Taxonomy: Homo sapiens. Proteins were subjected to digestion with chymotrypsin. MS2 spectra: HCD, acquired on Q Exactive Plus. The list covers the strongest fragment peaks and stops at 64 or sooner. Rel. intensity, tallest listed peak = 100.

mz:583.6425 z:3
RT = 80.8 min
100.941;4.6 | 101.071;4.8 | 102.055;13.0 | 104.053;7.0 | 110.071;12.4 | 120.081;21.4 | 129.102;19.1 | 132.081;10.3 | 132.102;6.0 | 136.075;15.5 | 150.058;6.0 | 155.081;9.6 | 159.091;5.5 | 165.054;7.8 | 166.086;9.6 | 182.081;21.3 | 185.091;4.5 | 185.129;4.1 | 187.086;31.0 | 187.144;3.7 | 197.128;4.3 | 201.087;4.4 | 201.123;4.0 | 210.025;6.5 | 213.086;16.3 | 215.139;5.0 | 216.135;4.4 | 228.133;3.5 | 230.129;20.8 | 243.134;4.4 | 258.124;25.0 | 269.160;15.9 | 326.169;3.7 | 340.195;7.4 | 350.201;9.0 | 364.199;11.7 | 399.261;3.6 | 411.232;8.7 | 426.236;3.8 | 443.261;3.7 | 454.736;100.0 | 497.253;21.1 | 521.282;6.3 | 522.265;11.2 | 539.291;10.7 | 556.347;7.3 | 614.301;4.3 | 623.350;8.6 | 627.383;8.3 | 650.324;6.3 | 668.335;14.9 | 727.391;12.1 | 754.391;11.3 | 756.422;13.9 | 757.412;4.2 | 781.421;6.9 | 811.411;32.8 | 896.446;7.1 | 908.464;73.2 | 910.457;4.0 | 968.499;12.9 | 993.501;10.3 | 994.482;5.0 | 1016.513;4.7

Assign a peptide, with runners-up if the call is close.
1) SKVQLAEPDLEQAAHL (high, 99%)

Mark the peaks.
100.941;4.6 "unknown" | 101.071;4.8 "imm Q" | 102.055;13.0 "imm E" | 104.053;7.0 "unknown" | 110.071;12.4 "imm H" | 120.081;21.4 "unknown" | 129.102;19.1 "unknown" | 132.081;10.3 "unknown" | 132.102;6.0 "y1" | 136.075;15.5 "unknown" | 150.058;6.0 "unknown" | 155.081;9.6 "unknown" | 159.091;5.5 "unknown" | 165.054;7.8 "unknown" | 166.086;9.6 "unknown" | 182.081;21.3 "unknown" | 185.091;4.5 "unknown" | 185.129;4.1 "unknown" | 187.086;31.0 "unknown" | 187.144;3.7 "unknown" | 197.128;4.3 "unknown" | 201.087;4.4 "unknown" | 201.123;4.0 "unknown" | 210.025;6.5 "unknown" | 213.086;16.3 "unknown" | 215.139;5.0 "unknown" | 216.135;4.4 "b2" | 228.133;3.5 "unknown" | 230.129;20.8 "unknown" | 243.134;4.4 "unknown" | 258.124;25.0 "unknown" | 269.160;15.9 "y2" | 326.169;3.7 "int(PDL)" | 340.195;7.4 "y3" | 350.201;9.0 "unknown" | 364.199;11.7 "unknown" | 399.261;3.6 "unknown" | 411.232;8.7 "y4" | 426.236;3.8 "b4-17" | 443.261;3.7 "b4" | 454.736;100.0 "unknown" | 497.253;21.1 "y9^2+" | 521.282;6.3 "unknown" | 522.265;11.2 "y5-17" | 539.291;10.7 "y5" | 556.347;7.3 "b5" | 614.301;4.3 "unknown" | 623.350;8.6 "unknown" | 627.383;8.3 "b6" | 650.324;6.3 "y6-18" | 668.335;14.9 "y6" | 727.391;12.1 "unknown" | 754.391;11.3 "unknown" | 756.422;13.9 "b7" | 757.412;4.2 "unknown" | 781.421;6.9 "y7" | 811.411;32.8 "unknown" | 896.446;7.1 "y8" | 908.464;73.2 "unknown" | 910.457;4.0 "unknown" | 968.499;12.9 "b9" | 993.501;10.3 "y9" | 994.482;5.0 "unknown" | 1016.513;4.7 "unknown"

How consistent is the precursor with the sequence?
Calc. m/z 583.6441, error -2.7 ppm.

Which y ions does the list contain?
y1, y2, y3, y4, y5, y6, y7, y8 and y9.